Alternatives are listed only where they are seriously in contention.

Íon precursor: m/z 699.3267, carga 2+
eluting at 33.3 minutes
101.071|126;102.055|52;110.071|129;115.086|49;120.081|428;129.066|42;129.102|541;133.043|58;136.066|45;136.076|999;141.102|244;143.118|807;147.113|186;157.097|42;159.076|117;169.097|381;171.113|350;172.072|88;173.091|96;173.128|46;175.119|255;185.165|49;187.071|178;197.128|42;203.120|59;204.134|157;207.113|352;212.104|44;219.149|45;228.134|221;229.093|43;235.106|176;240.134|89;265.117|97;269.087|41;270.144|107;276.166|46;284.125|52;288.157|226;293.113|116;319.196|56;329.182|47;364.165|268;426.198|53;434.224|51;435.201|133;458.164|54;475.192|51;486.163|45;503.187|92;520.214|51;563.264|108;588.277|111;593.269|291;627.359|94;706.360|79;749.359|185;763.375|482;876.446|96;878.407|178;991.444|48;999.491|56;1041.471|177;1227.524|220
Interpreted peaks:
m/z 136.076: immonium Y
m/z 143.118: a2
m/z 129.102: y1-H2O
m/z 171.113: b2
m/z 228.134: b3
m/z 1227.524: y11
m/z 147.113: y1
m/z 749.359: y7
m/z 878.407: y8
m/z 1041.471: y9
m/z 563.264: y5
m/z 319.196: y3
m/z 102.055: immonium E
m/z 434.224: y4
Candidates:
1. AVGEYESVEDATK (prob. 99%)
PTMs: none; Calculated monoisotopic mass: 1396.6358 Da; Mass error: +2.2 ppm; Cleavages seen: 9 of 12; From protein: Aminopeptidase (PANT1444_LOCUS10448, A0A7S0ENH7); Protein positions: 251-263; Taxon: Phaeocystis antarctica; Measured neutral mass: 1396.639 Da; Peptide ends: one end was not made by the enzyme

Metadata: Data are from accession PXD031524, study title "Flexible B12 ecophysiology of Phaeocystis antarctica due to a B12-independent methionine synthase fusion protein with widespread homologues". The biological material was derived from Phaeocystis antarctica. Proteolysis was carried out with trypsin. MS instrument: Q Exactive.